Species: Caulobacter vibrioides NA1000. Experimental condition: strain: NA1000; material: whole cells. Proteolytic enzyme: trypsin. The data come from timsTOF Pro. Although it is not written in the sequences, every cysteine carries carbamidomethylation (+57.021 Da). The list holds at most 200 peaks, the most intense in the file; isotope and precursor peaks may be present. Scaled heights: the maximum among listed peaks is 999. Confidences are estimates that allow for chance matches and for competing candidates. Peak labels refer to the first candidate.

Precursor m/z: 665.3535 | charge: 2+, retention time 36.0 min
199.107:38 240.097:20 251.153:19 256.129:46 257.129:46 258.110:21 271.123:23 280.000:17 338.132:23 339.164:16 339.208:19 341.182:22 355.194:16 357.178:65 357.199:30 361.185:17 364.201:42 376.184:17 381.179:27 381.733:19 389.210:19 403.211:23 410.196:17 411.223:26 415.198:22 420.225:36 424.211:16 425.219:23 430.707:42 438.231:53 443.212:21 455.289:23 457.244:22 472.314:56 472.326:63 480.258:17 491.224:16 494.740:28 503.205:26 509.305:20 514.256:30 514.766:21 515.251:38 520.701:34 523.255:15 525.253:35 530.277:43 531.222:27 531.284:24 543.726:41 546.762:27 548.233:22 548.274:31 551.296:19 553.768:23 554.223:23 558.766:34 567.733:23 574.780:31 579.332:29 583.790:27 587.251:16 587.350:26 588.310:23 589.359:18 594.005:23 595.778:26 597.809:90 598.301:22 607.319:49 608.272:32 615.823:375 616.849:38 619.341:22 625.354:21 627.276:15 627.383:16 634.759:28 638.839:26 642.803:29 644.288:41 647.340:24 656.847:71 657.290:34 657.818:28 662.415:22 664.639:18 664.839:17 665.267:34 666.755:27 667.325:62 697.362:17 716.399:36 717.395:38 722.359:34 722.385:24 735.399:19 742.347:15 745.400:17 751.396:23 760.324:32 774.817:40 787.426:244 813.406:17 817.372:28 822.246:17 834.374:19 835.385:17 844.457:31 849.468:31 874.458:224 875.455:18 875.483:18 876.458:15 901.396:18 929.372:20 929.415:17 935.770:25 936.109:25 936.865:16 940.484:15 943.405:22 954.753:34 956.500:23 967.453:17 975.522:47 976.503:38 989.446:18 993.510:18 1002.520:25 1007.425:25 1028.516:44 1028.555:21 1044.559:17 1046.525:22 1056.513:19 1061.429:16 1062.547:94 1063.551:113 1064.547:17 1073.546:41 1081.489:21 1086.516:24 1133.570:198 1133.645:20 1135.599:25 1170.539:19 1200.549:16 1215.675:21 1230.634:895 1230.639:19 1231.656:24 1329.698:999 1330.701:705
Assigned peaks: 472.326 = y_4 | 587.350 = y_5 | 716.399 = y_6 | 787.426 = y_7 | 874.458 = y_8 | 975.522 = y_9 | 1062.547 = y_10 | 1133.570 = y_11 | 1230.634 = y_12 | 615.823 = y_12++ | 355.194 = b_4 | 455.289 = y_4-NH3 | 523.255 = y_10-NH3++ | 607.319 = y_12-NH3++ | 438.231 = b_5-H2O | 656.847 = precursor-NH3++ | 1329.698 = precursor | 256.129 = int PAS | 357.178 = int PAST | 875.455 = y_8 13C | 876.458 = y_8 13C2 | 1063.551 = y_10 13C | 1064.547 = y_10 13C2 | 1330.701 = precursor 13C
Peptide: VPASTSAEDILAR, 0.99
Chemical formula: C56H96N16O21
Error: -0.9 ppm
Matched intensity: 57%
Bonds covered: 9 of 12
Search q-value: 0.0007
Termini: one end was not made by the enzyme